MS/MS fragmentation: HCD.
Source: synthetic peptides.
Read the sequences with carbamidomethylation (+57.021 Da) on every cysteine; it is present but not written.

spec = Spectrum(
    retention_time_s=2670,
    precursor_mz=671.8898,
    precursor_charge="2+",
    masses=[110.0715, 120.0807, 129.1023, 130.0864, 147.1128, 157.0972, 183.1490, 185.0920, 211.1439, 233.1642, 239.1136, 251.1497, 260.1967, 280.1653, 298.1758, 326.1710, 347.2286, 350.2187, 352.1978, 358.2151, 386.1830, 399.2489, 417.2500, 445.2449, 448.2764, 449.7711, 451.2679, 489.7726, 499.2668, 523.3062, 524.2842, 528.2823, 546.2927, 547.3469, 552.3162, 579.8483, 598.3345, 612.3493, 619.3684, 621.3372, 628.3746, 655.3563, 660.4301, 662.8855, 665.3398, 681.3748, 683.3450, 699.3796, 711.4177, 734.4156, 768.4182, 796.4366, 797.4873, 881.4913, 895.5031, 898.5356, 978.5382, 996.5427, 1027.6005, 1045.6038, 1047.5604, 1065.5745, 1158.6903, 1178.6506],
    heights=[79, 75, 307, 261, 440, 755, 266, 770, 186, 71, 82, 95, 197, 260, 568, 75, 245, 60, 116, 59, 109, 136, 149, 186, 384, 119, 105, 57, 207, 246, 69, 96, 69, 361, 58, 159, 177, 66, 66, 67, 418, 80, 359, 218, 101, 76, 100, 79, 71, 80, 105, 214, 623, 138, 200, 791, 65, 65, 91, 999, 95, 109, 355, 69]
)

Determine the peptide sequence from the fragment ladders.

The precursor m/z of 671.8898 at charge 2+ translates to a neutral mass of 1341.765 Da.

y ladder (C-terminus first), start = water + proton (19.018):
y1 147.1128: +128.0950 = K
y2 260.1967: +113.0839 = L/I
y3 347.2286: +87.0319 = S
y4 448.2764: +101.0478 = T
y5 547.3469: +99.0705 = V
y6 660.4301: +113.0832 = L/I
y7 797.4873: +137.0572 = H
y8 898.5356: +101.0483 = T
y9 1045.6038: +147.0682 = F
y10 1158.6903: +113.0865 = L/I
Step from the last y ion to MH+: 184.08 = maybe P + S; order not shown

b series (read from the N-terminus; start 1.007, a proton):
b2 185.0920: +184.0847 = maybe P + S; order not shown
b3 298.1758: +113.0838 = L/I
b4 445.2449: +147.0691 = F
b5 546.2927: +101.0478 = T
b6 683.3450: +137.0523 = H
b7 796.4366: +113.0916 = L/I
b8 895.5031: +99.0665 = V
b9 996.5427: +101.0396 = T
MH+ minus water minus the last b ion: 328.22 = a gap that this step does not resolve

Result: <184.0847>LFTHLVTSLK, incomplete where a mass is shown. Leu and Ile weigh the same, so both are written L.

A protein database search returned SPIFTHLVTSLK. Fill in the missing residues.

184.0847: SP, 184.085 by calculation
Peptide mass: 1341.766 Da (calculated).

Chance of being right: 99%
Peak identities:
- 110.07: imm. H
- 120.08: imm. F
- 129.10: y1-H2O
- 130.09: y1-NH3
- 147.11: y1
- 157.10: a2
- 183.15: int. PI-CO
- 185.09: b2
- 211.14: int. PI
- 239.11: int. TH
- 251.15: int. HL
- 260.20: y2
- 280.17: b3-H2O
- 298.18: b3
- 347.23: y3
- 350.22: int. HLV
- 352.20: int. THL
- 358.22: int. PIF
- 386.18: int. FTH
- 399.25: y7²⁺
- 417.25: a4
- 445.24: b4
- 448.28: y4
- 449.77: y8²⁺
- 451.27: int. THLV
- 489.77: b9-H2O²⁺
- 499.27: int. IFTH
- 523.31: y9²⁺
- 528.28: b5-H2O
- 546.29: b5
- 547.35: y5
- 579.85: y10²⁺
- 619.37: y11-H2O²⁺
- 628.37: y11²⁺
- 655.36: a6
- 660.43: y6
- 662.89: precursor-H2O²⁺
- 665.34: b6-H2O
- 683.35: b6
- 796.44: b7
- 797.49: y7
- 895.50: b8
- 898.54: y8
- 978.54: b9-H2O
- 996.54: b9
- 1027.60: y9-H2O
- 1045.60: y9
- 1065.57: b10-H2O
- 1158.69: y10
- 1178.65: b11-H2O